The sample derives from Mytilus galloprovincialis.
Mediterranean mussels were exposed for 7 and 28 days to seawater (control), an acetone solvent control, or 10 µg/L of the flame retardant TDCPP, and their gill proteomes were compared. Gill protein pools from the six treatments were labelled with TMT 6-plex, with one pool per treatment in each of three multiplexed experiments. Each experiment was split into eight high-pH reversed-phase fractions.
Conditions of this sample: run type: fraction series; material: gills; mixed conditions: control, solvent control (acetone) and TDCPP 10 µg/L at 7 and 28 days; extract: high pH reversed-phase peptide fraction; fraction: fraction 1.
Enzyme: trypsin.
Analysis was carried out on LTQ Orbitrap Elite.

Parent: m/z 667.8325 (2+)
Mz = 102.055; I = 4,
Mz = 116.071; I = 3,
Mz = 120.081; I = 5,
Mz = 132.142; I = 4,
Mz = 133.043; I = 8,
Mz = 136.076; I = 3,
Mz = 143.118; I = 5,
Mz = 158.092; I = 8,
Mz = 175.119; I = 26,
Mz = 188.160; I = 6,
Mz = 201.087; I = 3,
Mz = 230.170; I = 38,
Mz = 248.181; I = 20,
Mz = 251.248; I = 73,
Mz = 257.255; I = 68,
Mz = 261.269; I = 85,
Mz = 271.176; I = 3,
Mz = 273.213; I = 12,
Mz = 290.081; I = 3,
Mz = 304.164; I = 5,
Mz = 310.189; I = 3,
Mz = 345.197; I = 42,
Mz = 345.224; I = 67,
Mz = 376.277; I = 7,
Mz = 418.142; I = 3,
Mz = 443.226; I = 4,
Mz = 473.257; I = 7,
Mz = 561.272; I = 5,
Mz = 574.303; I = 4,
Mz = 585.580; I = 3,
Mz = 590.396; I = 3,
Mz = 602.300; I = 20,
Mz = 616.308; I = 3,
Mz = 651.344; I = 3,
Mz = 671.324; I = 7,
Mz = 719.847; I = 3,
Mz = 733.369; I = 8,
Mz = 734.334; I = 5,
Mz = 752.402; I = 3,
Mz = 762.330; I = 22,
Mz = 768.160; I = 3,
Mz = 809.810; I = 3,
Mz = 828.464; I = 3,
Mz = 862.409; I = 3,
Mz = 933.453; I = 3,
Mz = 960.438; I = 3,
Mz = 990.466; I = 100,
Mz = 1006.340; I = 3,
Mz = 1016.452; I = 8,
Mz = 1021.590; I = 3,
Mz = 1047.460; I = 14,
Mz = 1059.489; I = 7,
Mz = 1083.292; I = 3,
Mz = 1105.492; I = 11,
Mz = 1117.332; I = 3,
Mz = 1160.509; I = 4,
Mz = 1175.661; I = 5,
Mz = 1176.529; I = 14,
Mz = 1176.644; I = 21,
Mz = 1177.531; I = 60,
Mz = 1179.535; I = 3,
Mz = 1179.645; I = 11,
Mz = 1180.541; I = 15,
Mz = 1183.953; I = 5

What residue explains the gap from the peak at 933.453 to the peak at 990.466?
The gap comes to 57.013. The residue that fits is glycine (G), residue mass 57.021.

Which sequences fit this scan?
[TMT6plex]-N[Deamidated]GAEC[Carbamidomethyl]IDGLR (confidence 0.99)

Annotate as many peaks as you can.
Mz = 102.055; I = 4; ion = immonium E,
Mz = 116.071; I = 3; ion = ?,
Mz = 120.081; I = 5; ion = ?,
Mz = 132.142; I = 4; ion = ?,
Mz = 133.043; I = 8; ion = immonium C(cam),
Mz = 136.076; I = 3; ion = ?,
Mz = 143.118; I = 5; ion = ?,
Mz = 158.092; I = 8; ion = y(1)-NH3+,
Mz = 175.119; I = 26; ion = y(1)+,
Mz = 188.160; I = 6; ion = ?,
Mz = 201.087; I = 3; ion = ?,
Mz = 230.170; I = 38; ion = cleaved tag,
Mz = 248.181; I = 20; ion = ?,
Mz = 251.248; I = 73; ion = ?,
Mz = 257.255; I = 68; ion = ?,
Mz = 261.269; I = 85; ion = ?,
Mz = 271.176; I = 3; ion = y(2)-NH3+,
Mz = 273.213; I = 12; ion = ?,
Mz = 290.081; I = 3; ion = ?,
Mz = 304.164; I = 5; ion = ?,
Mz = 310.189; I = 3; ion = ?,
Mz = 345.197; I = 42; ion = b(1)+,
Mz = 345.224; I = 67; ion = y(3)+,
Mz = 376.277; I = 7; ion = ?,
Mz = 418.142; I = 3; ion = internal GAEC[Carbamidomethyl],
Mz = 443.226; I = 4; ion = y(4)-NH3+,
Mz = 473.257; I = 7; ion = b(3)+,
Mz = 561.272; I = 5; ion = ?,
Mz = 574.303; I = 4; ion = a(4)+,
Mz = 585.580; I = 3; ion = ?,
Mz = 590.396; I = 3; ion = ?,
Mz = 602.300; I = 20; ion = b(4)+,
Mz = 616.308; I = 3; ion = ?,
Mz = 651.344; I = 3; ion = ?,
Mz = 671.324; I = 7; ion = ?,
Mz = 719.847; I = 3; ion = ?,
Mz = 733.369; I = 8; ion = y(6)+,
Mz = 734.334; I = 5; ion = a(5)+,
Mz = 752.402; I = 3; ion = ?,
Mz = 762.330; I = 22; ion = b(5)+,
Mz = 768.160; I = 3; ion = ?,
Mz = 809.810; I = 3; ion = ?,
Mz = 828.464; I = 3; ion = ?,
Mz = 862.409; I = 3; ion = y(7)+,
Mz = 933.453; I = 3; ion = y(8)+,
Mz = 960.438; I = 3; ion = ?,
Mz = 990.466; I = 100; ion = y(9)+,
Mz = 1006.340; I = 3; ion = ?,
Mz = 1016.452; I = 8; ion = ?,
Mz = 1021.590; I = 3; ion = ?,
Mz = 1047.460; I = 14; ion = b(8)+,
Mz = 1059.489; I = 7; ion = ?,
Mz = 1083.292; I = 3; ion = ?,
Mz = 1105.492; I = 11; ion = ?,
Mz = 1117.332; I = 3; ion = ?,
Mz = 1160.509; I = 4; ion = ?,
Mz = 1175.661; I = 5; ion = ?,
Mz = 1176.529; I = 14; ion = ?,
Mz = 1176.644; I = 21; ion = ?,
Mz = 1177.531; I = 60; ion = ?,
Mz = 1179.535; I = 3; ion = ?,
Mz = 1179.645; I = 11; ion = ?,
Mz = 1180.541; I = 15; ion = ?,
Mz = 1183.953; I = 5; ion = ?

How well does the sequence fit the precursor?
theoretical_mz=667.8322; error=+0.4 ppm.

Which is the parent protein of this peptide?
Collagen, type VI, alpha (MGAL_10B022863, A0A8B6H779), residues 5556 to 5565.

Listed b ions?
b1, b3, b4, b5 and b8.